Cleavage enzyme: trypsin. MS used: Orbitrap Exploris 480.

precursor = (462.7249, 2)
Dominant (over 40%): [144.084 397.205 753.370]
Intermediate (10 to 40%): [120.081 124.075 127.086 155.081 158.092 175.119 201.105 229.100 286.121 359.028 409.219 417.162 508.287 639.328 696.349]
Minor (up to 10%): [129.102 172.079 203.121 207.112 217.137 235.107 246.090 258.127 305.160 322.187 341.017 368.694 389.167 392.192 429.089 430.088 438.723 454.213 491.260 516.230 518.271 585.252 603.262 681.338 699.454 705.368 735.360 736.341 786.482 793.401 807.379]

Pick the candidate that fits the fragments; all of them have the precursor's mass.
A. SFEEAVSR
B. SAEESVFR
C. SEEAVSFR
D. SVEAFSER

C, which is SEEAVSFR.

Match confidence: 95%
Ions assigned: {"y1": 175.119, "y2": 322.187, "y3": 409.219, "y4": 508.287, "b4": 417.162, "b5": 516.230, "b6": 603.262, "y1-NH3": 158.092, "y2-NH3": 305.160, "y3-NH3": 392.192, "y4-NH3": 491.260, "b6-H2O": 585.252, "a4": 389.167, "p-NH3++": 454.213, "immonium F": 120.081}